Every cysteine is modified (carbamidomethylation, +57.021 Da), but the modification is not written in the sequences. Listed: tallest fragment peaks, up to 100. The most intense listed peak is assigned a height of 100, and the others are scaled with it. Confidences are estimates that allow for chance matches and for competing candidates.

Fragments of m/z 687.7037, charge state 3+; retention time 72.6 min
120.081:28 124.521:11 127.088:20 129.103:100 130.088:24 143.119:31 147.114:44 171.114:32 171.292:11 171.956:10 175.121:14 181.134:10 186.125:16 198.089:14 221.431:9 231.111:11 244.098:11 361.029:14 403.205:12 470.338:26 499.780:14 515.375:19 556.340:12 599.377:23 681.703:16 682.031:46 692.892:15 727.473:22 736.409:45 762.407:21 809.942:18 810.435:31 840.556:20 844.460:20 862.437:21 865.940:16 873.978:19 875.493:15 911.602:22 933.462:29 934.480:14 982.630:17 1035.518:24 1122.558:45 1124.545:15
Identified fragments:
  147.114 y1
  470.338 y4
  599.377 y5
  727.473 y6
  840.556 y7
  911.602 y8
  982.630 y9
  556.340 y10(2+)
  692.892 y13(2+)
  736.409 y14(2+)
  809.942 y15(2+)
  873.978 y16(2+)
  129.103 y1-18
  130.088 y1-17
  681.703 precursor-18(3+)
  682.031 precursor-17(3+)
  120.081 imm F
Match: EGKQFSSADEAALKEPIIK 99%
Mods: none; Chemical formula: C91H149N23O31; Cleavages seen: 12 of 18; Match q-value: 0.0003; Organism: Homo sapiens

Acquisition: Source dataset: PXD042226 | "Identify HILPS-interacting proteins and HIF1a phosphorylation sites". Sample species: Homo sapiens. Conditions of this sample: material: RNA pull-down eluate; treatment: bait: biotinylated antisense HILPS RNA (control). The protease used was trypsin. Tandem mass spectra were obtained on Q Exactive by means of HCD fragmentation.